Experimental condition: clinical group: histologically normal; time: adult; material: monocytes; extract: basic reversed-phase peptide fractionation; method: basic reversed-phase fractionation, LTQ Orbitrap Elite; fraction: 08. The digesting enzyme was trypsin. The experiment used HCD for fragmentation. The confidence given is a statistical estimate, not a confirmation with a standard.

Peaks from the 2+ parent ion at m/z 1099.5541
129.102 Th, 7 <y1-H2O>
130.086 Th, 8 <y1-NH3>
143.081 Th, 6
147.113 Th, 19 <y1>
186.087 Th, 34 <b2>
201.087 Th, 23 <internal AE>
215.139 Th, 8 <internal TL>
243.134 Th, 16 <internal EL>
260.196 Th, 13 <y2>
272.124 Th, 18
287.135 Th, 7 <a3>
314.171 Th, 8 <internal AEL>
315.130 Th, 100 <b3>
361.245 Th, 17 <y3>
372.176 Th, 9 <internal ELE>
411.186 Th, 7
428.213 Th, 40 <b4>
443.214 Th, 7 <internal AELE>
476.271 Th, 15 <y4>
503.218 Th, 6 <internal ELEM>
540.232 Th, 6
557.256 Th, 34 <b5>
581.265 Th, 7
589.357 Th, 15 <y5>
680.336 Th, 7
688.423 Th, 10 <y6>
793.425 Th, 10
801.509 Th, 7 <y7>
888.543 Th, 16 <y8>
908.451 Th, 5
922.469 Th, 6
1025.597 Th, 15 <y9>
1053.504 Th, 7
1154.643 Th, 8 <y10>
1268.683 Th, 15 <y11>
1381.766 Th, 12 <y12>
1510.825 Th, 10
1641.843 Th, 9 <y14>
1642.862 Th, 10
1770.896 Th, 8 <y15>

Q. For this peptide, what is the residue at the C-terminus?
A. K, that is, lysine.

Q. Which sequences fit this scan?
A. {"(+43.01)-AAELEMELNEHSLVIDTLK": "99%"}

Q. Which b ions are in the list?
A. b2, b3, b4 and b5.